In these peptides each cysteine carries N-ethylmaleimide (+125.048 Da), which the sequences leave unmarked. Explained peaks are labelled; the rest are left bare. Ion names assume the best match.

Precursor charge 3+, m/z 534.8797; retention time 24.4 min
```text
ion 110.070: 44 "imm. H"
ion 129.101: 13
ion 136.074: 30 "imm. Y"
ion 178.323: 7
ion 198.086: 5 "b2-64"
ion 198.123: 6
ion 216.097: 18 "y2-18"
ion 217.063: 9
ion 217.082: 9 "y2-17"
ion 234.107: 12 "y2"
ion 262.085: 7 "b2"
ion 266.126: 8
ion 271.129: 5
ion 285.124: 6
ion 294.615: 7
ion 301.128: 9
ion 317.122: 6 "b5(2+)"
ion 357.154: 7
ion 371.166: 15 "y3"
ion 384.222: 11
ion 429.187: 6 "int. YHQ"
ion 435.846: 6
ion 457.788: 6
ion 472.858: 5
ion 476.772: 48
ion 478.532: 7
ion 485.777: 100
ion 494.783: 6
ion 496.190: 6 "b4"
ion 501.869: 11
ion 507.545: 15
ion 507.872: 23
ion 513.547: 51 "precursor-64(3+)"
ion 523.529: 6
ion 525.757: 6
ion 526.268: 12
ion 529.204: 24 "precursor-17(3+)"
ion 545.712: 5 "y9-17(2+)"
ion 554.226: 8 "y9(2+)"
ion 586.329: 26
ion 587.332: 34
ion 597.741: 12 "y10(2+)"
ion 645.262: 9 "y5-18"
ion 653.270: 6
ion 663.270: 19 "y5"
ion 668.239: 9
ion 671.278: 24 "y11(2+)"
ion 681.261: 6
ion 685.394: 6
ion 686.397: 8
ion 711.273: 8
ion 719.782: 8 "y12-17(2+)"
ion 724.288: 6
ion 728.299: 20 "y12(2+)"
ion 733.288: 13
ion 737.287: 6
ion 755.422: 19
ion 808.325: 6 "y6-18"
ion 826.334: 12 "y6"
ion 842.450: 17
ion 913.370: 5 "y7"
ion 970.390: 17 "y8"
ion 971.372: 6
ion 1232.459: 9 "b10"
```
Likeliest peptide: M(+15.99)NFSHGSYEYHQS (confidence 99%)
Modifications: oxidation on M1
Chemical formula: C69H91N19O24S
Matched intensity: 43%
Bonds covered: 10 of 12
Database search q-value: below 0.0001
Observed mass: 1601.617 Da

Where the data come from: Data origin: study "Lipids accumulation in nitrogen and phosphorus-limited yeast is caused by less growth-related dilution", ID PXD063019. Species in the dataset: Yarrowia lipolytica and Rhodotorula toruloides. Sample conditions: strain: IFO0880; material: cells; method: label-free data-dependent acquisition, Orbitrap Fusion Lumos. Proteins were proteolysed with trypsin. Fragmentation | HCD.